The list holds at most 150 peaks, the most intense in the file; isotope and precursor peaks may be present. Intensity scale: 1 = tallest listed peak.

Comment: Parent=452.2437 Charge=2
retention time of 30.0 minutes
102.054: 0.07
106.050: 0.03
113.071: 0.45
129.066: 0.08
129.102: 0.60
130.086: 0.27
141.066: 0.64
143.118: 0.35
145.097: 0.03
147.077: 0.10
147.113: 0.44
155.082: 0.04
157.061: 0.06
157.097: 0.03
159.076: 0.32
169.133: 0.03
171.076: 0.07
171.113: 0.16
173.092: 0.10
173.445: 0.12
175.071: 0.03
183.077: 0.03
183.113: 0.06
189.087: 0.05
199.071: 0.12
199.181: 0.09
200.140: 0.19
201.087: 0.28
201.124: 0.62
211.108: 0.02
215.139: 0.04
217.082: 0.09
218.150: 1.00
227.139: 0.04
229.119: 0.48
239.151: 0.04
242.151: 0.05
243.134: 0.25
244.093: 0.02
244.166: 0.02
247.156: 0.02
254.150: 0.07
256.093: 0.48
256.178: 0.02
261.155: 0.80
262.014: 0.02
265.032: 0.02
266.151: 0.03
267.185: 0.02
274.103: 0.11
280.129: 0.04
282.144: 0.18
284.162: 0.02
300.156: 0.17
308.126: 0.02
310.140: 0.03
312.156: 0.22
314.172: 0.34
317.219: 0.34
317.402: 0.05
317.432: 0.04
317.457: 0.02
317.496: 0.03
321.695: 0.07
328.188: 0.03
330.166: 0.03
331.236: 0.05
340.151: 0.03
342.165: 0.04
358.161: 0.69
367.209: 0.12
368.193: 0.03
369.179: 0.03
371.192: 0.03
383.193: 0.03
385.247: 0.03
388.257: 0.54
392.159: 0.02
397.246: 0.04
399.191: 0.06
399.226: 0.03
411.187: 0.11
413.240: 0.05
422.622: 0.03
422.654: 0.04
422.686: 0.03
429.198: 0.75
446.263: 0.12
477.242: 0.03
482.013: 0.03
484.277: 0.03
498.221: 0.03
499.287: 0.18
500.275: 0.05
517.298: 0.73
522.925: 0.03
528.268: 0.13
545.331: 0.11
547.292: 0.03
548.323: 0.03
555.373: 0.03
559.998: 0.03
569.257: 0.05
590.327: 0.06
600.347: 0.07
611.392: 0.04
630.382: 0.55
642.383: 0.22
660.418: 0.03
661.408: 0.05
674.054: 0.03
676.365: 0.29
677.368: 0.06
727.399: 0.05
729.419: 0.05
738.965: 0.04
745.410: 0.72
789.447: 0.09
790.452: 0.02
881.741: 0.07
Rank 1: GTDLEAVAK
How sure: firm
Modified residues: none; Chemical formula: C38H66N10O15; Monoisotopic mass: 902.4709 Da; Explained intensity: 71%; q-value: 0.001; From protein: eIF5-mimic protein 2 (BZW1, Q7L1Q6); Position in protein: 44-52; Order taken from the database: G1-T2
Fragment matches:
* 102.054 = Imm-E
* 129.102 = y1-18
* 130.086 = y1-17
* 141.066 = b2-18
* 143.118 = int. AV-28
* 147.113 = y1
* 159.076 = b2
* 171.113 = int. AV
* 173.092 = int. EA-28
* 183.077 = int. EA-18
* 189.087 = int. TD-28
* 199.071 = int. TD-18
* 200.140 = y2-18
* 201.087 = int. EA
* 201.124 = y2-17
* 215.139 = int. LE-28
* 217.082 = int. TD
* 218.150 = y2
* 229.119 = int. DL
* 242.151 = int. AVA
* 243.134 = int. LE
* 256.093 = b3-18
* 274.103 = b3
* 282.144 = int. EAV-18
* 300.156 = int. EAV
* 312.156 = int. TDL-18
* 314.172 = int. LEA
* 317.219 = y3
* 330.166 = int. TDL
* 340.151 = int. DLE-18
* 358.161 = int. DLE
* 369.179 = b4-18
* 371.192 = int. EAVA
* 388.257 = y4
* 413.240 = int. LEAV
* 429.198 = int. DLEA
* 498.221 = b5-18
* 499.287 = y5-18
* 500.275 = y5-17
* 517.298 = y5
* 569.257 = b6-18
* 630.382 = y6
* 727.399 = y7-18
* 745.410 = y7

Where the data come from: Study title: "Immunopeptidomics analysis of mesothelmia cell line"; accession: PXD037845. The sample was taken from Homo sapiens. The peptides were not produced by a protease digestion step. Mass spectrometer used: Orbitrap Fusion.